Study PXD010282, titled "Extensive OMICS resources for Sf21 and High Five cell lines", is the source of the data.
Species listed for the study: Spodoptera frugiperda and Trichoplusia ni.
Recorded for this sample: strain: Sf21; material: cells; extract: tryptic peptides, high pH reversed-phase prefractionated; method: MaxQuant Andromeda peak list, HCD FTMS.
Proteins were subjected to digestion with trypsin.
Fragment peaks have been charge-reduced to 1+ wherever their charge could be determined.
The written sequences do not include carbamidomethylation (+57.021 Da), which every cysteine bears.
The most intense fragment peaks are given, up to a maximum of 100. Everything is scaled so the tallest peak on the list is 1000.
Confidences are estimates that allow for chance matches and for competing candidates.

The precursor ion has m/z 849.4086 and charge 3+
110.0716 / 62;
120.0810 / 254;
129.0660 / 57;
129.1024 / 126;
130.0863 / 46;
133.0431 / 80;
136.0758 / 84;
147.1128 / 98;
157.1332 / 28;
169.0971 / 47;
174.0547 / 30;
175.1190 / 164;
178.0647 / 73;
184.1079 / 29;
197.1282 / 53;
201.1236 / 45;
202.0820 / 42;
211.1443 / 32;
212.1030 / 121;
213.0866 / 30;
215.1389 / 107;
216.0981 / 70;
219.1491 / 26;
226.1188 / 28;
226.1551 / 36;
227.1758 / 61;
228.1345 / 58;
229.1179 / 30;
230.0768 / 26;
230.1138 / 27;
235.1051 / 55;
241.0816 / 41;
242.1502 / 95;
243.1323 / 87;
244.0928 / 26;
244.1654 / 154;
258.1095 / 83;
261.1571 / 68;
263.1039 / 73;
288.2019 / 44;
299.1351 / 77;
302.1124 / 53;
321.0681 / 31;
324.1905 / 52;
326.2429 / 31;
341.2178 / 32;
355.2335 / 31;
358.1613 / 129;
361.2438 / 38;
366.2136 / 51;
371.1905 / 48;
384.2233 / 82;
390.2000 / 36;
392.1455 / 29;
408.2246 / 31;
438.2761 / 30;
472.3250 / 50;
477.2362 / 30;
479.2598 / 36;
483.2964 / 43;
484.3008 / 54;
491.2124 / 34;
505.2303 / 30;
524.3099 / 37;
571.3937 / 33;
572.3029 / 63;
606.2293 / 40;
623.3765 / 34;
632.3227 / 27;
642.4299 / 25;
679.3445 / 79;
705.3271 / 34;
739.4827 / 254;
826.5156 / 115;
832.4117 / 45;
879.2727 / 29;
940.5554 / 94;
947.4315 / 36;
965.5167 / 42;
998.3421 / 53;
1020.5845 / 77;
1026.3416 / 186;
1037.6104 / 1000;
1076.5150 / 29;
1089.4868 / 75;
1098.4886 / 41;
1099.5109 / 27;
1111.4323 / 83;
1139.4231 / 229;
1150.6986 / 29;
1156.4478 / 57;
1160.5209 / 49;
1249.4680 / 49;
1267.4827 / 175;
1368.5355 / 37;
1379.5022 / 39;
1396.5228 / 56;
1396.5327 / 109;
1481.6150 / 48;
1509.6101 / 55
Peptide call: CCDDGRDFLQELPNSPAVIALR
Reliability: 99%
Also possible: none close
Calculated monoisotopic mass: 2545.2053 Da
Mass error: -0.5 ppm
Explained intensity: 58%
Bonds covered: 15 of 21
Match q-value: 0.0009
Organism: Spodoptera frugiperda
Stretches of unproven order: D3-D7, I19-A20
Fragment annotation: 120.0810 (immonium F), 133.0431 (a1), 169.0971 (PA internal), 175.1190 (y1), 184.1079 (PN-CO internal), 202.0820 (NS internal), 211.1443 (LP internal), 212.1030 (PN internal), 215.1389 (EL-CO internal), 230.1138 (QE-CO internal), 242.1502 (LQ internal), 243.1323 (EL internal), 258.1095 (QE internal), 263.1039 (DF internal), 288.2019 (y2), 299.1351 (PNS internal), 321.0681 (b2), 355.2335 (AVIA internal), 371.1905 (LQE internal), 472.3250 (y4), 571.3937 (y5), 642.4299 (y6), 739.4827 (y7), 826.5156 (y8), 879.2727 (b7), 940.5554 (y9), 998.3421 (a8), 1020.5845 (y10-NH3), 1026.3416 (b8), 1037.6104 (y10), 1111.4323 (a9), 1139.4231 (b9), 1150.6986 (y11), 1249.4680 (b10-H2O), 1267.4827 (b10), 1368.5355 (a11), 1379.5022 (b11-NH3), 1396.5228 (b11), 1481.6150 (a12), 1509.6101 (b12)